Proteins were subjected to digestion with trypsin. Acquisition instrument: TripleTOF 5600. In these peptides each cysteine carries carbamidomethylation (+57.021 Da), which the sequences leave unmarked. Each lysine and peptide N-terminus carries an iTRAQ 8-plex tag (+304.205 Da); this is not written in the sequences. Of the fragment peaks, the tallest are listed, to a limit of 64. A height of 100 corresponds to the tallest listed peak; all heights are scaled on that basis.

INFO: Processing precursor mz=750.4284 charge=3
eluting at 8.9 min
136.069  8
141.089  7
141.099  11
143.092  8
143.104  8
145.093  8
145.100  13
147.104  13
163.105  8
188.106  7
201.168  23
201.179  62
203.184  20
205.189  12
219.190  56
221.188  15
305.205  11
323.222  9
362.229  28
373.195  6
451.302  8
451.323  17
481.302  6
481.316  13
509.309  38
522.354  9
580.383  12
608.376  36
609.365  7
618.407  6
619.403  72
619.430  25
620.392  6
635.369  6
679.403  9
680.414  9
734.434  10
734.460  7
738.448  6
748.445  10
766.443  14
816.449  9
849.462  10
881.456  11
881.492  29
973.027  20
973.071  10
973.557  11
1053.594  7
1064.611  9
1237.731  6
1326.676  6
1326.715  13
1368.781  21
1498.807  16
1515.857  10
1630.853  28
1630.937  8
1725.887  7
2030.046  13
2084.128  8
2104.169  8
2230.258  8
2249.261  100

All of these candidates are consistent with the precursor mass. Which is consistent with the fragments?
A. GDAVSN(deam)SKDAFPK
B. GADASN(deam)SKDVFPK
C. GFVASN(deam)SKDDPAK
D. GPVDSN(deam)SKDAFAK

Candidate C, GFVASN(deam)SKDDPAK. In terms of matched b and y ions, the counts are 5 for A, 3 for B, 13 for C and 3 for D.

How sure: 0.98
Identified fragments: 362.229 [b1], 451.323 [y1], 481.302 [a2], 509.309 [b2], 522.354 [y2], 580.383 [a3], 608.376 [b3], 619.403 [y3], 635.369 [internal-N(deam)SK], 679.403 [b4], 734.434 [y4], 738.448 [a5], 766.443 [b5], 849.462 [y5], 881.456 [b6], 1368.781 [y7], 1498.807 [b9-NH3], 1630.853 [b10], 2249.261 [prec]